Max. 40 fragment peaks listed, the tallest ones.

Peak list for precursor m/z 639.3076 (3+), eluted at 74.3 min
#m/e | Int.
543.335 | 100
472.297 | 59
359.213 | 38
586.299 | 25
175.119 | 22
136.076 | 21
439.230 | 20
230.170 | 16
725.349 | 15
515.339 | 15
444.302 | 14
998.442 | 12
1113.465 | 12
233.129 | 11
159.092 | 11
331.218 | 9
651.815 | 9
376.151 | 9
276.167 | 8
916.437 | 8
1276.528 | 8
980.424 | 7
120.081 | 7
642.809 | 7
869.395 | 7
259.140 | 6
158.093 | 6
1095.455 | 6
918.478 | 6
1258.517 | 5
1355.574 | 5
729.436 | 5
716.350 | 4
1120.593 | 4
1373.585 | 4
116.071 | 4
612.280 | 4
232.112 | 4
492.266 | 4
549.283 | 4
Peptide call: (tmt)-ELAPYDEN(-nh3)WFYTR
Assignment confidence: moderate
Observed mass: 1914.901 Da
Ion assignments: 120.08: immonium F, 136.08: immonium Y, 158.09: y1-NH3, 159.09: immonium W, 175.12: y1, 230.17: intact tag, 259.14: y2-NH3, 276.17: y2, 331.22: a1, 359.21: b1, 376.15: internal PYD, 439.23: y3, 444.30: a2, 472.30: b2, 515.34: a3, 543.34: b3, 586.30: y4, 869.40: y6, 918.48: b6, 980.42: y7-H2O, 998.44: y7, 1095.46: y8-H2O, 1113.47: y8, 1258.52: y9-H2O, 1276.53: y9, 1355.57: y10-H2O, 1373.59: y10

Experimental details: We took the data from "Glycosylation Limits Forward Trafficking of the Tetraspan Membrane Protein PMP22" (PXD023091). Sample origin: Homo sapiens. Recorded for this sample: strain: HEK293; material: cell lysate; treatment: anti-myc co-immunoprecipitation (PMP22 bait); extract: anti-myc immunoprecipitate; method: TMT 6-plex, MudPIT LC-MS/MS. Digestion: trypsin. The peptide ions were fragmented by HCD.